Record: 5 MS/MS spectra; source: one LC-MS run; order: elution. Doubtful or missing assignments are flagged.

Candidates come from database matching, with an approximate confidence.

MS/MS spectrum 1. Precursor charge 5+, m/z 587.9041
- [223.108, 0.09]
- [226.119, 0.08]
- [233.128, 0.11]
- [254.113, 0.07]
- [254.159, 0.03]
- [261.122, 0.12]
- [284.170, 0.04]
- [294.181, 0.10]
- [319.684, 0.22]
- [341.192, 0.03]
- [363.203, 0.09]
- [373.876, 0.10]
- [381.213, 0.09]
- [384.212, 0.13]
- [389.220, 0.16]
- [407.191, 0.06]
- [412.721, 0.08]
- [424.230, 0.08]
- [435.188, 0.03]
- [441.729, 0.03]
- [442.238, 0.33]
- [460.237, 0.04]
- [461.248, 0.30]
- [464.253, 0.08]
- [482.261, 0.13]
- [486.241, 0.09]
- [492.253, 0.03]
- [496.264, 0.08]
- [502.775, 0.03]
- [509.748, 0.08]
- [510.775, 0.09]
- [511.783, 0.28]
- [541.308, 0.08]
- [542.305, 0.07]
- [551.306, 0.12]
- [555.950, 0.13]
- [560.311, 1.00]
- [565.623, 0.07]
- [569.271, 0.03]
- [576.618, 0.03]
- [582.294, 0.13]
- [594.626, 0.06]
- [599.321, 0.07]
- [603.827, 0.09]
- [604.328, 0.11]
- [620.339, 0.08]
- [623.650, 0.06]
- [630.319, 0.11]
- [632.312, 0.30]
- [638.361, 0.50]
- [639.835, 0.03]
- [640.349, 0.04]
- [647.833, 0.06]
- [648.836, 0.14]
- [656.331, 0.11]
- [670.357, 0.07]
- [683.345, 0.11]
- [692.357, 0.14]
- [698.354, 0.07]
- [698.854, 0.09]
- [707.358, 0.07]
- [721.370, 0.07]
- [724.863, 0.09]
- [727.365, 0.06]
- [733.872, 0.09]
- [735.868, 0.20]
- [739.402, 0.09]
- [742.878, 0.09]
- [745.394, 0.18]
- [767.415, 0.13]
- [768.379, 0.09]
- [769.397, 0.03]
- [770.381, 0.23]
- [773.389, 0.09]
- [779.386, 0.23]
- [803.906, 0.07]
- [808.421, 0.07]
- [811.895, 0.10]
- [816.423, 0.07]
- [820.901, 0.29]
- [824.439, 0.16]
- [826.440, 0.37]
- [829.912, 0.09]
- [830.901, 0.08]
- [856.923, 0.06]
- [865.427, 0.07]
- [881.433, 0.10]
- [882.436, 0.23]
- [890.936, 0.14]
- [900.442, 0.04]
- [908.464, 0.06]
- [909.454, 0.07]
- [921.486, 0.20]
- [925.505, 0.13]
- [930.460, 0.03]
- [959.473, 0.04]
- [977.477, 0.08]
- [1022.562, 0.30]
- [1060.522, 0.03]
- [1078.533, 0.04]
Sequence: SSPYKPRPPQSSTGSTASPPVSTPVTGHK [almost certain]
Precursor mass error: +0.2 ppm; Protein match: Lipoma-preferred partner (LPP, Q93052); Residues: 134-162; Organism: Homo sapiens
Ion assignments: y11++ (560.31); y6 (638.36); y8 (826.44); y4 (442.24); y10 (1022.56); b16-H2O++ (820.90); y10++ (511.78); b15-H2O++ (770.38); b15++ (779.39); y6++ (319.68); b14++ (735.87); PYK internal (389.22); y19-NH3++ (890.94); y9 (925.51); PPVST internal (482.26); PY internal (261.12); y11-H2O++ (551.31); PY-CO internal (233.13); y12++ iso1 (604.33); PPV internal (294.18); y11+++ (373.88); b13-NH3++ (698.85); b16++ (829.91); SPPV internal (381.21); y15-NH3++ (724.86); y7 (739.40); y12++ (603.83); PQ internal (226.12); y5 (541.31); y4-H2O (424.23); b7 (816.42); b13-H2O++ (698.35); b3-H2O (254.11); y8-H2O (808.42); b13++ (707.36); b17++ (865.43); y17-NH3++ (803.91); b17-NH3++ (856.92); a4 (407.19); b12-H2O++ (647.83); y2 (284.17); PVTGH internal (492.25); b28+++ (930.46); y22++ (1060.52); y3 (341.19); b4 (435.19); y10-H2O++ (502.78); PR internal (254.16)

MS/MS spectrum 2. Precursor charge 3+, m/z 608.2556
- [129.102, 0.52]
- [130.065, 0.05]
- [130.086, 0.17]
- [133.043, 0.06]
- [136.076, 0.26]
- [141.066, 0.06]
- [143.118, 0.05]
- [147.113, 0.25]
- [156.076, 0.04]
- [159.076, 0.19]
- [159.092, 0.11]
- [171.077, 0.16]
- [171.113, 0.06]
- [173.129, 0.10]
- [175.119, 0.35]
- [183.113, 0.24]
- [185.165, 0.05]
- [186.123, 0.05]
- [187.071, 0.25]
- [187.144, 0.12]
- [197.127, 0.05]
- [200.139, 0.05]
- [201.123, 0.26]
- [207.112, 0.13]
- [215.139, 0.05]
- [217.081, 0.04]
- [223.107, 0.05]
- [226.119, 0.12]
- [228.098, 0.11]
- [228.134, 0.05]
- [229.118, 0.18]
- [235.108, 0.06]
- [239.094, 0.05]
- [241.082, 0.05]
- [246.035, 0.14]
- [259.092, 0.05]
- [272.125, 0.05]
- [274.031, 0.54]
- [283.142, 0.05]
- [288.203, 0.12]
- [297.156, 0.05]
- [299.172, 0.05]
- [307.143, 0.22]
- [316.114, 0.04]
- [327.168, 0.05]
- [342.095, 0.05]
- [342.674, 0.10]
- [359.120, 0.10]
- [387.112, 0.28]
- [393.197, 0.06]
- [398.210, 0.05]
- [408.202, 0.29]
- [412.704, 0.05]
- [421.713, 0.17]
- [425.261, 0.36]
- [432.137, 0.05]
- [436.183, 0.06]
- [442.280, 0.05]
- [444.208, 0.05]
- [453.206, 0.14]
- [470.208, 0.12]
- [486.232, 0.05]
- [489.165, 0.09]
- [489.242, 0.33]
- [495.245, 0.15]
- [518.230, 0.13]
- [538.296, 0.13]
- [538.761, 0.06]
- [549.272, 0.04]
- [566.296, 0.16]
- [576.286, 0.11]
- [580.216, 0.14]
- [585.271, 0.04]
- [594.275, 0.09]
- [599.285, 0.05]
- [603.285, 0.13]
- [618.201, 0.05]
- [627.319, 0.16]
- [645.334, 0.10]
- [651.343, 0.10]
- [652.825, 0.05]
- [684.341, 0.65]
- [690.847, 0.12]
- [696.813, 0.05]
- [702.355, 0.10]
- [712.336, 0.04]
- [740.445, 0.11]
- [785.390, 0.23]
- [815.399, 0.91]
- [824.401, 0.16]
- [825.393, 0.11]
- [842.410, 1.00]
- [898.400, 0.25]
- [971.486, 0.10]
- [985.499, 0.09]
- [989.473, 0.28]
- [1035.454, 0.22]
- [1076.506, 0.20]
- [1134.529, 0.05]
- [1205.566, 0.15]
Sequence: [Carbamyl]-N[Deamidated]LC[Carbamidomethyl]GEESFGTGSDHLR [highly likely]
Precursor mass error: -7.6 ppm; Protein match: Phosphoglucomutase-like protein 5 (PGM5, Q15124); Residues: 377-392; Organism: Homo sapiens
Ion assignments: y8 (842.41); y6 (684.34); y3 (425.26); y1 (175.12); y9 (989.47); y7 (785.39); y10 (1076.51); y8++ (421.71); y8-H2O (824.40); y5 (627.32); y11 (1205.57); y9++ (495.25); SDHL internal (453.21); y11++ (603.29); y2 (288.20); y8-NH3 (825.39); y9-H2O (971.49); y6++ (342.67); y11-H2O++ (594.28); y7++ (393.20); Imm-C(cam) (133.04); y10++ (538.76); y8-H2O++ (412.70); y9-H2O++ (486.23); b2 (272.13); GEE internal (316.11)

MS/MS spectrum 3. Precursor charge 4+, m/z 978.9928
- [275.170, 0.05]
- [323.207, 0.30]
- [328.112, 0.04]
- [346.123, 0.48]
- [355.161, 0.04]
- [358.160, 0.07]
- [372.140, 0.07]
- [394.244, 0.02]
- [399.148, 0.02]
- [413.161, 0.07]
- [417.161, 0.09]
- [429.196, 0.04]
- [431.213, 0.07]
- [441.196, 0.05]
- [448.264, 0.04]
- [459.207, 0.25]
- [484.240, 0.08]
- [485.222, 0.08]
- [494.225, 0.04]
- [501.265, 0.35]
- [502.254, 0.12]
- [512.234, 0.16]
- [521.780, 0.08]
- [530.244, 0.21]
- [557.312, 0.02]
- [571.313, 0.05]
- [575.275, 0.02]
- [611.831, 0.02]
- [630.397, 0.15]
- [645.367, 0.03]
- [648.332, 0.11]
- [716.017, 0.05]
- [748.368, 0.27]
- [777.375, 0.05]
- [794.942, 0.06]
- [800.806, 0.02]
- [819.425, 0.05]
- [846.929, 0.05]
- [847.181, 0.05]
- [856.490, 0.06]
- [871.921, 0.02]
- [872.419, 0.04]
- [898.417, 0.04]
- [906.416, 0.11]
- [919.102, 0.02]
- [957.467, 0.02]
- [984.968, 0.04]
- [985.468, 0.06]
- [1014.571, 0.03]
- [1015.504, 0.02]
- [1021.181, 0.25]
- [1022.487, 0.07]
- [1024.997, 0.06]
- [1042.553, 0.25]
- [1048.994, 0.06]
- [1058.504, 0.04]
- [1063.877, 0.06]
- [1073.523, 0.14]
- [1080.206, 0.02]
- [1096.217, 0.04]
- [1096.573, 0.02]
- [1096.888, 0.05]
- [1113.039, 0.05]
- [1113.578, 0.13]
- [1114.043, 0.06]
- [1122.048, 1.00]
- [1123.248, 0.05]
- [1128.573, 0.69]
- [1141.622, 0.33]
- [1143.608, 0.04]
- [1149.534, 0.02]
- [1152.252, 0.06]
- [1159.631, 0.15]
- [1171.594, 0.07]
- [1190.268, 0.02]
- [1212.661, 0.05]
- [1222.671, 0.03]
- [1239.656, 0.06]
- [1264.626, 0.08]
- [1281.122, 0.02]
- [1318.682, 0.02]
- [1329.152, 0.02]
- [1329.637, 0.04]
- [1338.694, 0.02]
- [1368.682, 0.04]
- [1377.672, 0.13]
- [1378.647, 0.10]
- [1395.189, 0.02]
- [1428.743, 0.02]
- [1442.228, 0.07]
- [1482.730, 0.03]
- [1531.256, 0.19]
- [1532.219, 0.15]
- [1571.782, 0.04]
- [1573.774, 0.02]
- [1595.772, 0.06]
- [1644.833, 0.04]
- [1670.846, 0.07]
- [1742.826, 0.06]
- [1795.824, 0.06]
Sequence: TDELAPPKPPLPEGEVPPPRPPPPEEKDEEFPEQK [almost certain]
Precursor mass error: -1.2 ppm; Protein match: Vinculin (VCL, P18206); Residues: 855-889; Organism: Homo sapiens
Ion assignments: y19++ (1122.05); y30+++ (1128.57); b3 (346.12); y4 (501.27); b11-H2O (1141.62); PPK internal (323.21); y19+++ (748.37); b4 (459.21); y27+++ (1021.18); b5 (530.24); y27++ (1531.26); b5-H2O (512.23); PPKPPL internal (630.40); b11 (1159.63); y18++ (1073.52); y24++ (1377.67); y5 (648.33); y7 (906.42); y22++ (1264.63); y4-NH3 (484.24); DEL internal (358.16); b16 (1670.85); a4 (431.21); y31+++ (1152.25); b12-NH3 (1239.66); y15 (1795.82); y17++ (1025.00); y28+++ (1063.88); y2 (275.17); b11-H2O++ (571.31); y19-H2O++ (1113.04); y6 (777.38); b4-H2O (441.20); y18+++ (716.02); b3-H2O (328.11); b15 (1571.78); DELA internal (429.20); PPPR internal (448.26); y29+++ (1096.22); y15++ (898.42); PEQ internal (355.16); y26++ (1482.73); y9++ (575.28); APPK internal (394.24); y9 (1149.53)

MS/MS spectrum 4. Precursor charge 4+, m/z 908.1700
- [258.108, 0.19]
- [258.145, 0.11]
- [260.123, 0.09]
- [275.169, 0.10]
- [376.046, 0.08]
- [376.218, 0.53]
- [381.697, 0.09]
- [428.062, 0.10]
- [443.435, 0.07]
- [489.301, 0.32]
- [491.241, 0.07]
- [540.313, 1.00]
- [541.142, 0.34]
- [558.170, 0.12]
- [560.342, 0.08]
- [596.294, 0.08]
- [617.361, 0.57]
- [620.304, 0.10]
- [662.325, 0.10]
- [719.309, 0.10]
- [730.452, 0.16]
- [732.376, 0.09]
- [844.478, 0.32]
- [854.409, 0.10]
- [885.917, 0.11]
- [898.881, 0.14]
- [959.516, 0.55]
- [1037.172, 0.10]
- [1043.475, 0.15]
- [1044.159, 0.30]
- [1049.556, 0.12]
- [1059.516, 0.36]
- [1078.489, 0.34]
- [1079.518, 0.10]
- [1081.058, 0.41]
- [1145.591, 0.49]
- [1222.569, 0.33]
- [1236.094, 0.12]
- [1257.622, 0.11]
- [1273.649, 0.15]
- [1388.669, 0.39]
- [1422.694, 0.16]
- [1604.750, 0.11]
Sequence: [Acetyl]-ELDYYDSPSVNARC[Carbamidomethyl]QKIC[Carbamidomethyl]DQWDNLGALTQK [highly likely]
Precursor mass error: -1.5 ppm; Protein match: Alpha-actinin-1 (ACTN1, P12814); Residues: 463-492; Organism: Homo sapiens
Ion assignments: y6 (617.36); y9 (959.52); y3 (376.22); y10 (1145.59); y12 (1388.67); y4 (489.30); y8 (844.48); y7 (730.45); y11 (1273.65); y2-NH3 (258.15); y2 (275.17); y5 (560.34)

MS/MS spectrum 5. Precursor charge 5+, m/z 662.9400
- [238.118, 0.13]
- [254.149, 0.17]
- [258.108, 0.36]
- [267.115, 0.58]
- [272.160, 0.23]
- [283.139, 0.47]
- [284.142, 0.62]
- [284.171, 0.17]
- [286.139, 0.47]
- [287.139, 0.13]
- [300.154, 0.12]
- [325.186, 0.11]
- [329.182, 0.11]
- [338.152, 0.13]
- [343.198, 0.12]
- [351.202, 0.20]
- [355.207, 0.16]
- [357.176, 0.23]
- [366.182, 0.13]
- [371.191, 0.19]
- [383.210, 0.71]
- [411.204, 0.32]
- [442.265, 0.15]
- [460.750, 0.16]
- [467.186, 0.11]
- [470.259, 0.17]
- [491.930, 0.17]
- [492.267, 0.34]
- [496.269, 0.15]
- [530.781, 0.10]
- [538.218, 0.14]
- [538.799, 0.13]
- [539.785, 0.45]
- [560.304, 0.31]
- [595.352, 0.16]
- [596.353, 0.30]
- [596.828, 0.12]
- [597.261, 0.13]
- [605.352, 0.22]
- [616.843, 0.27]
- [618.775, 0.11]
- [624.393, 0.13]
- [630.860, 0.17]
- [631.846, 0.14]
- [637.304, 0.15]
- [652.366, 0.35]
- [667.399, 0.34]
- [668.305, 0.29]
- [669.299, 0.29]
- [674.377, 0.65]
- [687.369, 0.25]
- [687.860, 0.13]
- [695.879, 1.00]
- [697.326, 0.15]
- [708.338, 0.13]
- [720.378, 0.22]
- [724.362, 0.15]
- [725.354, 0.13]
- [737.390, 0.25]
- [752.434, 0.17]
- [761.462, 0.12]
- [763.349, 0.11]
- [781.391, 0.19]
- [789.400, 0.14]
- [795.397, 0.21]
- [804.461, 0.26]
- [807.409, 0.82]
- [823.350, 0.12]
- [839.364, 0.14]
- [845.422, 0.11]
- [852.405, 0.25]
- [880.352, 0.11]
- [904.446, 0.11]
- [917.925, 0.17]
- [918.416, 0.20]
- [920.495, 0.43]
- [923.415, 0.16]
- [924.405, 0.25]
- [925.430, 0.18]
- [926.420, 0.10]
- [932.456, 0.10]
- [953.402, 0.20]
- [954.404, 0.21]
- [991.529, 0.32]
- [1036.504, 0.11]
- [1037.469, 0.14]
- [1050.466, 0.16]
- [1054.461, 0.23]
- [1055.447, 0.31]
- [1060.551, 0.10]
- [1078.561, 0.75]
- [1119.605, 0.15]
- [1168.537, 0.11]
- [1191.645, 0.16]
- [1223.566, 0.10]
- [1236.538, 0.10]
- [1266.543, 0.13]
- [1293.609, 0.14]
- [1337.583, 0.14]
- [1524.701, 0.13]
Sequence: GKKVADALTN[Deamidated]AVAHVDDMPNALSALSDLHAHK [more likely than not]; alternatively GKKVADALTNAVAHVDDMPNALSALSDLHAHK as its M+1 isotope [less likely]; alternatively GKKVADALTNAVAHVDDMPN[Deamidated]ALSALSDLHAHK [less likely]
Protein match: Hemoglobin subunit alpha (HBA1, P69905); Residues: 60-91; Organism: Homo sapiens
Ion assignments, taking the likeliest candidate: y7 (807.41); y10 (1078.56); PNA internal (283.14); VAD internal (286.14); y10++ (539.79); y8 (920.50); ADA internal (258.11); y4 (492.27); y9 (991.53); y14++ (737.39); VADA internal (357.18); ALS internal (272.16); y6 (720.38); y5 (605.35); ADAL internal (371.19); y2 (284.17); y14+++ (491.93); ALS-H2O internal (254.15); y11 (1191.65); y3 (355.21); y8++ (460.75); y9++ (496.27); y12++ (631.85); y7-H2O (789.40); DAL internal (300.15); ALSA internal (343.20); HVDD internal (467.19); b17-NH3++ (845.42); y10-H2O (1060.55); y10-H2O++ (530.78)

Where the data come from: Organism of origin: Homo sapiens. Sample conditions: material: saphenous vein tissue; clinical group: varicose vein; extract: 0.5 M NaCl extract. Fragmentation technique: HCD.